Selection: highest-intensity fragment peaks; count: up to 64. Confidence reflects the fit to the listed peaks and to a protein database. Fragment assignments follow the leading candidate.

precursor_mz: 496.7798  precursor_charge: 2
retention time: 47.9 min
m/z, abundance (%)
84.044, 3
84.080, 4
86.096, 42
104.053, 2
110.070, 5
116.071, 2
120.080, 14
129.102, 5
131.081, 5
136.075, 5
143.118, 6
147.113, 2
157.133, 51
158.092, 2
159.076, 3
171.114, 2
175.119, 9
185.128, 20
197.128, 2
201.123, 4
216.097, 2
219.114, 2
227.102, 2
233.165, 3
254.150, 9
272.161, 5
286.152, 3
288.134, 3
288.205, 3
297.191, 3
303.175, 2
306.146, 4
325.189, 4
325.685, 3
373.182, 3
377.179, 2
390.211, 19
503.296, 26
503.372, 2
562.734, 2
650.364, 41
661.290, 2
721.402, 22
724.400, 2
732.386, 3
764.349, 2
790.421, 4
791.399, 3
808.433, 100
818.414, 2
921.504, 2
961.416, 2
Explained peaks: 175.119 [y1+ +R]; 303.175 [y2+ +Q]; 390.211 [y3+ +S]; 503.296 [y4+ +I]; 650.364 [y5+ +F]; 325.685 [y5++]; 721.402 [y6+ +A]; 808.433 [y7+ +S]; 185.128 [b2+ +AL]; 272.161 [b3+ +S]; 158.092 [y1-NH3+]; 286.152 [y2-NH3+]; 373.182 [y3-NH3+]; 790.421 [y7-H2O+]; 791.399 [y7-NH3+]; 254.150 [b3-H2O+]; 325.189 [b4-H2O+]; 157.133 [a2+]; 131.081 [internal SA-CO]; 159.076 [internal SA]; 201.123 [internal LS]; 216.097 [internal SQ]; 219.114 [internal AF]; 288.134 [internal SAF-H2O]; 306.146 [internal SAF]; 84.044 [imm Q-NH3]; 86.096 [imm L/I]; 120.080 [imm F]
Best match: ALSAFISQR
ID confidence: very strong, 99%
Also possible: -
Modifications: none
Explained intensity: 86%
Backbone bonds with an ion: 7 of 8
From protein: Microneme protein, putative (TGME49_208730, S8GKM2)
Protein's organism: Toxoplasma gondii
Residues the ladder does not order: A1-L2

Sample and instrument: Species sampled: Toxoplasma gondii ME49. The study asks how formin 1 (FRM1) in Toxoplasma gondii is positioned at the parasite apex and regulated during the switch from intracellular replication to motility. Proteins bound to beads, likely co-purifying with FRM1, were identified by mass spectrometry; this revealed a complex with a protein methyltransferase. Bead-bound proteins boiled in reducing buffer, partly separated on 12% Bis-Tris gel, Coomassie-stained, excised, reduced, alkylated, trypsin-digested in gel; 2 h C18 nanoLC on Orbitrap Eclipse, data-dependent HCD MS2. Digestion enzyme: trypsin. Instrument = Orbitrap Eclipse.